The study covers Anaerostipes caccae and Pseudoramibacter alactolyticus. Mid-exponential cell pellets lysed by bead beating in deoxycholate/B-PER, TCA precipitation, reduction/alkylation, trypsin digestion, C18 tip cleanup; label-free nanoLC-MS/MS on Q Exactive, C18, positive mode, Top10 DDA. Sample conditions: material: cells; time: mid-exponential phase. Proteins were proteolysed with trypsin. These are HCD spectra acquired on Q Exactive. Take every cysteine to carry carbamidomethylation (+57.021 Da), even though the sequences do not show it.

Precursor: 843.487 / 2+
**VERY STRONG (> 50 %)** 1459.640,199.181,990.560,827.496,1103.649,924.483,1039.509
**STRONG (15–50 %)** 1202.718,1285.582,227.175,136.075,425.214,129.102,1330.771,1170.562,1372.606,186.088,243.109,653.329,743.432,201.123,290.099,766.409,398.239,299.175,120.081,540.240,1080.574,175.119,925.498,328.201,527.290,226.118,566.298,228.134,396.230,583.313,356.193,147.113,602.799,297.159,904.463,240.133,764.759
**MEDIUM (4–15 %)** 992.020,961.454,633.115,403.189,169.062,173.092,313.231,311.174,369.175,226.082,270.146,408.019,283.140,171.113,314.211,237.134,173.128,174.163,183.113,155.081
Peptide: GQGIQVIYGPQVSVIK
ID confidence: 99%
Mods: none; Chemical formula: C77H128N20O22; Calculated mass: 1684.9512 Da; Species: Pseudoramibacter alactolyticus; Precursor neutral mass: 1684.959 Da; Order taken from the database: G1-Q2, G9-I15
Marked peaks: 129.102: y1-H2O, 136.075: Y immonium, 147.113: y1, 169.062: b2-NH3, 186.088: b2, 226.082: b3-NH3, 243.109: b3, 283.140: int GPQ, 356.193: b4, 398.239: int GIQV, 566.298: b6-NH3, 583.313: b6, 827.496: y8, 990.560: y9, 1103.649: y10, 1202.718: y11, 1330.771: y12
Likely co-fragmented peptide: LISSDMDGTLLDSYR [z=2] - 175.119: y1, 227.175: b2, 425.214: y3, 540.240: y4, 653.329: y5, 766.409: y6, 924.483: y8, 1039.509: y9, 1372.606: y12, 1459.640: y13